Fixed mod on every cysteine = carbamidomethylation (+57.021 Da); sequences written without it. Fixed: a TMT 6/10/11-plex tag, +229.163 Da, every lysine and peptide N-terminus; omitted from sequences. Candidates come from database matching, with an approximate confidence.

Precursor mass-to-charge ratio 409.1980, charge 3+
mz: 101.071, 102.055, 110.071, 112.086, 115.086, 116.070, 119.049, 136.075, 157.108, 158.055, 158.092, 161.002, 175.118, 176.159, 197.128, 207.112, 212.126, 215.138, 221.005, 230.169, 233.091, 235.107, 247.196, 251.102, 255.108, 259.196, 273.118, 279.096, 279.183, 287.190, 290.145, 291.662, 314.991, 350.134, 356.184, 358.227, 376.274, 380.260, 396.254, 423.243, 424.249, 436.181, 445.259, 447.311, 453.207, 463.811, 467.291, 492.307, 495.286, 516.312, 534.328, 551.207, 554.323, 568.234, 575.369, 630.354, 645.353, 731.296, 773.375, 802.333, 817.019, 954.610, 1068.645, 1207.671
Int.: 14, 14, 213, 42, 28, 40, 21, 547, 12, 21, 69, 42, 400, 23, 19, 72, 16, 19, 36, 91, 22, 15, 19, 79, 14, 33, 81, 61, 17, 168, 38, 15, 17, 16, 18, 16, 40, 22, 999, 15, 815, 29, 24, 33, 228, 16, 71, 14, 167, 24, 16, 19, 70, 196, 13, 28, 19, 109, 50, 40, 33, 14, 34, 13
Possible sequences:
- GHAYDYDR - 99%
Elemental formula: C51[13C]4H77N14[15N]O17; Mass error: -0.4 ppm; Cleavages seen: 7 of 7; Source protein: Glucose-methanol-choline oxidoreductase N-terminal domain-containing protein (NEMVEDRAFT_v1g112320, A7SBK1); Position in protein: 107-114; Species: Nematostella vectensis; Neutral mass: 1224.572 Da; Residues the ladder does not order: none
Marked peaks:
* 396.254 = a2
* 424.249 = b2
* 136.075 = Imm-Y
* 175.118 = y1
* 453.207 = y3
* 110.071 = Imm-H
* 568.234 = y4
* 287.190 = b1
* 495.286 = b3
* 731.296 = y5
* 230.169 = cleaved tag
* 273.118 = y2-17
* 251.102 = internal YD-28
* 207.112 = internal AY-28
* 467.291 = a3
* 158.092 = y1-17
* 279.096 = internal YD
* 773.375 = b5
* 112.086 = Imm-R-17
* 802.333 = y6
* 290.145 = y2
* 259.196 = a1
* 436.181 = y3-17
* 551.207 = y4-17
* 350.134 = internal AYD
* 235.107 = internal AY
* 157.108 = y1-18

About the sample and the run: Taxon: Nematostella vectensis. Recorded for this sample: material: decellularized mesoglea (extracellular matrix). The proteins were cleaved with trypsin. The spectra were recorded on Q Exactive.